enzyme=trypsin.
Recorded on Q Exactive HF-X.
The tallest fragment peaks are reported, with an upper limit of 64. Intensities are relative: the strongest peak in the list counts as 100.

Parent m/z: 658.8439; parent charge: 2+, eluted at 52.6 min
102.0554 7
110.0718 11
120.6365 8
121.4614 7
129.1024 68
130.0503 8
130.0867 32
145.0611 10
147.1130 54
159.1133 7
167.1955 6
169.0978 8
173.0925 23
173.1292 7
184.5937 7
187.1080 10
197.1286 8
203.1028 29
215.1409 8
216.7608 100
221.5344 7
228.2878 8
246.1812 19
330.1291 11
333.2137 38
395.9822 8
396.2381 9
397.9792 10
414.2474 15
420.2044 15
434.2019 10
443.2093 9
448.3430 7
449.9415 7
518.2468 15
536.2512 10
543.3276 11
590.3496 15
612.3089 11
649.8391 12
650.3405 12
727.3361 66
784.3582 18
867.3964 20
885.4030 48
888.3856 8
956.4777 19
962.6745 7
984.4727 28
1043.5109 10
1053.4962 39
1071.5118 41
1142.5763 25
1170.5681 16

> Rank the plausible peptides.
[Acetyl]-GERNLDGTVSVK, probability 99%

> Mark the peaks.
147.1130 [y(1)], 246.1812 [y(2)], 333.2137 [y(3)], 590.3496 [y(6)], 612.3089 [b(5)], 727.3361 [b(6)], 784.3582 [b(7)], 885.4030 [b(8)], 443.2093 [b(8)(2+)], 984.4727 [b(9)], 1071.5118 [b(10)], 536.2512 [b(10)(2+)], 1170.5681 [b(11)], 129.1024 [y(1)-18], 130.0867 [y(1)-17], 867.3964 [b(8)-18], 434.2019 [b(8)-18(2+)], 1053.4962 [b(10)-18], 956.4777 [a(9)], 1043.5109 [a(10)], 1142.5763 [a(11)], 649.8391 [p-18(2+)], 159.1133 [int. VS-28], 169.0978 [int. VS-18], 187.1080 [int. VS], 102.0554 [E immonium], 650.3405 [p-18(2+) iso1]